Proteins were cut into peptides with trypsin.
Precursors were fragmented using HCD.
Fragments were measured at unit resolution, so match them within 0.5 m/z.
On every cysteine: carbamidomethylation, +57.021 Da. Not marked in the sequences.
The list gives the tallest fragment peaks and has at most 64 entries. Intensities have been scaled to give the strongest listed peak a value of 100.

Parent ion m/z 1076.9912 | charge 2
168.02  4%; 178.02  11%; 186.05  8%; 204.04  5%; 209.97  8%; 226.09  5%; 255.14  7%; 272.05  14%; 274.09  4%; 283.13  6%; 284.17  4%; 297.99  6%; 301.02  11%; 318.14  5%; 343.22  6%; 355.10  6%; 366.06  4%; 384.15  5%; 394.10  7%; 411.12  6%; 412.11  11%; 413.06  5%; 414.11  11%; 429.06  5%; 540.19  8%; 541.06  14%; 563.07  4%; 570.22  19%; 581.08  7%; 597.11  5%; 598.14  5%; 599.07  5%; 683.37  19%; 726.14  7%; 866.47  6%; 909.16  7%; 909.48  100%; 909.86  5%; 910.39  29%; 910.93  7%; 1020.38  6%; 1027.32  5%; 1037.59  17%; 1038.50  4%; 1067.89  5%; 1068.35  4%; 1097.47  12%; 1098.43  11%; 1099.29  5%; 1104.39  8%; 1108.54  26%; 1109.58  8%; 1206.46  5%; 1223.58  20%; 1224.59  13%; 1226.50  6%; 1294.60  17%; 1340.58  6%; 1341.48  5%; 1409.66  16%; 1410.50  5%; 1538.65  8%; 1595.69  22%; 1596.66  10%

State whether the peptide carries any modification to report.
None.

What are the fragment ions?
| m/z | ion |
|---|---|
| 272.05 | y2 |
| 343.22 | y3 |
| 414.11 | y4 |
| 570.22 | y6 |
| 683.37 | y7 |
| 909.48 | y9 |
| 1037.59 | y10 |
| 1108.54 | y11 |
| 1223.58 | y12 |
| 1294.60 | y13 |
| 1409.66 | y14 |
| 1538.65 | y15 |
| 1595.69 | y16 |
| 301.02 | b3 |
| 429.06 | b4 |
| 1341.48 | b13 |
| 255.14 | y2-NH3 |
| 1020.38 | y10-NH3 |
| 1206.46 | y12-NH3 |
| 226.09 | b2-H2O |
| 283.13 | b3-H2O |
| 411.12 | b4-H2O |
| 412.11 | b4-NH3 |
| 540.19 | b5-H2O |
| 541.06 | b5-NH3 |
| 597.11 | b6-H2O |
| 598.14 | b6-NH3 |
| 726.14 | b7-H2O |
| 1027.32 | b10-H2O |
| 1226.50 | b12-H2O |
| 1067.89 | precursor-H2O++ |
| 1038.50 | y10 iso1 |
| 1109.58 | y11 iso1 |
| 1224.59 | y12 iso1 |
| 1410.50 | y14 iso1 |
| 1596.66 | y16 iso1 |

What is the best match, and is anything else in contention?
QDGQEGEDADAQPELGVAAPR (confidence 0.99)